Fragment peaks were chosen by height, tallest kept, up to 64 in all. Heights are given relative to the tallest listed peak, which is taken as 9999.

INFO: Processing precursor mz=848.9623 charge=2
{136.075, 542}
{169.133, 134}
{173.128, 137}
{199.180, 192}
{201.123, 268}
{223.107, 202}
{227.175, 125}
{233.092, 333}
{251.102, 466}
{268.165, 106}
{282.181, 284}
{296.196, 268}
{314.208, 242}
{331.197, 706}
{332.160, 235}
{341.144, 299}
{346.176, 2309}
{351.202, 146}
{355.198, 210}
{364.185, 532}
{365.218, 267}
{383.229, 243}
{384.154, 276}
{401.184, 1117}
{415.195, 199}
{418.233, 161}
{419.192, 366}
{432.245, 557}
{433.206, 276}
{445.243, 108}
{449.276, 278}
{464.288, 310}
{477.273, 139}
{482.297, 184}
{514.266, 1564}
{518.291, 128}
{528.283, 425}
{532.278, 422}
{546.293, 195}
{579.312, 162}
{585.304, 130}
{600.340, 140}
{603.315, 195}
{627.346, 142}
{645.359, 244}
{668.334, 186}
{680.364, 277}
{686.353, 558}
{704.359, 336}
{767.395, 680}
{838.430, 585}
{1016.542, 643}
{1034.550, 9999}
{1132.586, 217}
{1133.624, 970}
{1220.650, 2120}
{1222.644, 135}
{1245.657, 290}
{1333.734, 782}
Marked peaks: 136.075 Y immonium, 173.128 internal-SI-CO, 199.180 internal-IL-CO, 201.123 internal-SI, 223.107 a2, 227.175 internal-IL, 233.092 b2-H2O, 251.102 b2, 268.165 internal-PVA, 296.196 internal-VPV, 314.208 internal-SIL, 331.197 y3, 346.176 b3-H2O, 355.198 internal-PVAS, 364.185 b3, 383.229 internal-SVPV, 432.245 y4, 433.206 internal-FTPS, 449.276 a4, 477.273 b4, 546.293 b5-H2O, 579.312 y5, 603.315 internal-PVASTF, 645.359 b6-H2O, 680.364 y6, 767.395 y7, 838.430 y8, 1016.542 y10-H2O, 1034.550 y10, 1133.624 y11, 1220.650 y12, 1333.734 y13
Potential peptides:
* YSILSVPVASTFTPSK - 99%
Modifications: none
Molecular formula: C79H125N17O24
Calculated monoisotopic mass: 1695.9083 Da
Precursor mass error: +1.0 ppm
Bonds covered: 11 of 15
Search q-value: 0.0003
Measured neutral mass: 1695.910 Da
Stretches of unproven order: Y1-S2, P7-V8, P14-K16

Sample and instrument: Sample species: Flavobacterium johnsoniae. Recorded for this sample: strain: CJ1827 (streptomycin-resistant derivative of ATCC 17061); material: cell lysate; medium: Casitone Yeast Extract (CYE); extract: anti-GFP co-immunoprecipitation after DSSO cross-linking. Protein cleavage by trypsin. MS/MS acquired on Q Exactive Plus. Note that fragments of known charge are reported as if singly charged.